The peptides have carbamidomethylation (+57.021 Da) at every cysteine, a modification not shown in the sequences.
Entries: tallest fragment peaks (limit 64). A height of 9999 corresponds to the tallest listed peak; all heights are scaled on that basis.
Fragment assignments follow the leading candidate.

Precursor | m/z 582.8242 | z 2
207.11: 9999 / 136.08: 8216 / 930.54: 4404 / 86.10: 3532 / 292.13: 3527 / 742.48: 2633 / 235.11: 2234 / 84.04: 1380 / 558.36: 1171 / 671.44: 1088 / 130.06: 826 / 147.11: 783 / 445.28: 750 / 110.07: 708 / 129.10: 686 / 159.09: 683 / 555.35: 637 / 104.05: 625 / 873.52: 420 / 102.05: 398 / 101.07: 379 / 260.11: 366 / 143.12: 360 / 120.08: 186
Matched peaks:
y1 147.11
y4 445.28
y5 558.36
y6 671.44
y7 742.48
y8 873.52
y9 930.54
b2 235.11
b3 292.13
y1-18 129.10
a2 207.11
int. GMA 260.11
L/I immonium 86.10
M immonium 104.05
Y immonium 136.08
Candidate sequences:
1. AYGMALINAIK: 99%
Modifications: none | Theoretical neutral mass: 1163.6373 Da | Precursor error: -2.9 ppm | Matched intensity: 88% | Bonds covered: 7 of 10 | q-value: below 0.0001 | Order taken from the database: A1-Y2, N8-I10

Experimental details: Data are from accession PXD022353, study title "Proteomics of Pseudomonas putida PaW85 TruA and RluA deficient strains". This one is from Pseudomonas putida KT2440. The study asks how loss of the tRNA pseudouridine synthases TruA or RluA changes the proteome of Pseudomonas putida, in relation to an elevated mutation frequency. Wild-type, truA deletion and rluA deletion strains were grown in three independent cultures each to mid-log phase and compared by label-free whole-cell proteomics. Digestion of the proteins employed trypsin. Source instrument: LTQ Orbitrap XL.